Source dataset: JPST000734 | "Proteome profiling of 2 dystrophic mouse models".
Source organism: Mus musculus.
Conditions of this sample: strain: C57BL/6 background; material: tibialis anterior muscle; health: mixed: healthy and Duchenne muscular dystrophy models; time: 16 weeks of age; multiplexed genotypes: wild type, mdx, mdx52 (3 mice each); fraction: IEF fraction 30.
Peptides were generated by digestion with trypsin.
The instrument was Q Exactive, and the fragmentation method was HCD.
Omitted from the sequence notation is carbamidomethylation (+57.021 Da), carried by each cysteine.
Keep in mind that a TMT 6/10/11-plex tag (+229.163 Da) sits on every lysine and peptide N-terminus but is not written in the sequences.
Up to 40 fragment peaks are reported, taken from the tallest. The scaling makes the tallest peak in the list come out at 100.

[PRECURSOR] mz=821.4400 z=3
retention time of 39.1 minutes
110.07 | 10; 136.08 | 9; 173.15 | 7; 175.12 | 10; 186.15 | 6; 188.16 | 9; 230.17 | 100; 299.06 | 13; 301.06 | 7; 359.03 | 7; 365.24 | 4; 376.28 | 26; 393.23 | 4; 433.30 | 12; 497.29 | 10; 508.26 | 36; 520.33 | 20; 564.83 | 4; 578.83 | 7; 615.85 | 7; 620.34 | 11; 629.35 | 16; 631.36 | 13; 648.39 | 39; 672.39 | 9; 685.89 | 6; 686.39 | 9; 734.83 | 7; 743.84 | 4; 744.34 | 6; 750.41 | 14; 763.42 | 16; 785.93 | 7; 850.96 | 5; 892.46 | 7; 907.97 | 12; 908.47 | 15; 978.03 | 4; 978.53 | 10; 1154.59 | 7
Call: YDAGKYTIEAEN[Deamidated]QSGK, probability 99%
Modifications: deamidation on N12
Molecular formula: C100[13C]12H175N22[15N]3O36
Share of listed intensity explained: 76%
Backbone bonds with an ion: 13 of 15
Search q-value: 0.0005
Protein match: Titin (Ttn, A2ASS6)
Protein's organism: Mus musculus
Observed mass: 2461.298 Da
Residues the ladder does not order: A3-K5
Peak identities:
* 136.08 = immonium Y
* 230.17 = intact tag
* 365.24 = a1
* 376.28 = y1
* 393.23 = b1
* 433.30 = y2
* 497.29 = b5++
* 508.26 = b2
* 520.33 = y3
* 578.83 = b6++
* 620.34 = b7-H2O++
* 629.35 = b7++
* 631.36 = y4-NH3
* 648.39 = y4
* 685.89 = b8++
* 686.39 = b8++ M+1
* 750.41 = b9++
* 763.42 = y5
* 785.93 = b10++
* 892.46 = y6
* 907.97 = b12++
* 908.47 = b12++ M+1
* 978.03 = y14++